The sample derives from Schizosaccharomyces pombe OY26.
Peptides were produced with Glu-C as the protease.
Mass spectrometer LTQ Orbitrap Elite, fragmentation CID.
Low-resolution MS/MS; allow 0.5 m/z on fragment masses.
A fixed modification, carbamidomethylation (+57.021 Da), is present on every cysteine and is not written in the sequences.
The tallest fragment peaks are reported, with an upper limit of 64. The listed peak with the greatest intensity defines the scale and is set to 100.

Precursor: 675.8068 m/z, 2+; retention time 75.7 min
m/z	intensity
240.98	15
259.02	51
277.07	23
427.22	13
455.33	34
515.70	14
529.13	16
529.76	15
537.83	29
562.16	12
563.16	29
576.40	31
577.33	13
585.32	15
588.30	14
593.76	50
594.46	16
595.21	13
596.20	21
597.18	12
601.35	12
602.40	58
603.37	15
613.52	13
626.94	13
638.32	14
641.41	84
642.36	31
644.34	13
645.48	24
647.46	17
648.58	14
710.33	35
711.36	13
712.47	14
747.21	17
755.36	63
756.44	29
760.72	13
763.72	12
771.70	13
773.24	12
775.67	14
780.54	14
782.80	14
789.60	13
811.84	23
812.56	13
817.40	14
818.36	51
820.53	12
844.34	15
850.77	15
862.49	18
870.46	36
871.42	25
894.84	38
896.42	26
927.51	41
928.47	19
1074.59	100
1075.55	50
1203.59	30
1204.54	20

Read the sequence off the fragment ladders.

Precursor neutral mass is 1349.599 Da (m/z 675.8068, charge state 2+).

The y series is read from the C-terminus and starts from water plus a proton (19.018):
y2 277.07: +258.05 = maybe E + E
y(n) 596.20: +319.13 = a gap that may be R + Y (this step gives no order)
y(n) 710.33: +114.13 = N
y(n) 896.42: +186.09 = W
How far from the last y ion to MH+? 454.19 = a stretch of undetermined residues

For the b series, read from the N-terminus and start from a proton (1.007):
b(n) 455.33: +454.32 = a stretch of undetermined residues
b(n) 641.41: +186.08 = W
b(n) 755.36: +113.95 = N
b(n) 870.46: +115.10 = D
b(n) 927.51: +57.05 = G
b(n) 1074.59: +147.08 = F
b(n) 1203.59: +129.00 = E
Last b ion to whole peptide (MH+, less water): 129.01 = E

Putting the steps together: [454.32]WNDGFEE. This is not a full sequence.

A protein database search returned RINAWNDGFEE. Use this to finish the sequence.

RINA weighs 454.265, for the gap of 454.32.
Total: 1349.600 Da calculated, 1349.599 Da from the precursor.

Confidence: 99%
Identified fragments: 277.07 -> y2, 455.33 -> b4, 596.20 -> y5, 602.40 -> b10^2, 641.41 -> b5, 642.36 -> b5 isotope, 710.33 -> y6, 711.36 -> y6 isotope, 755.36 -> b6, 756.44 -> b6 isotope, 870.46 -> b7, 871.42 -> b7 isotope, 896.42 -> y7, 927.51 -> b8, 928.47 -> b8 isotope, 1074.59 -> b9, 1075.55 -> b9 isotope, 1203.59 -> b10, 1204.54 -> b10 isotope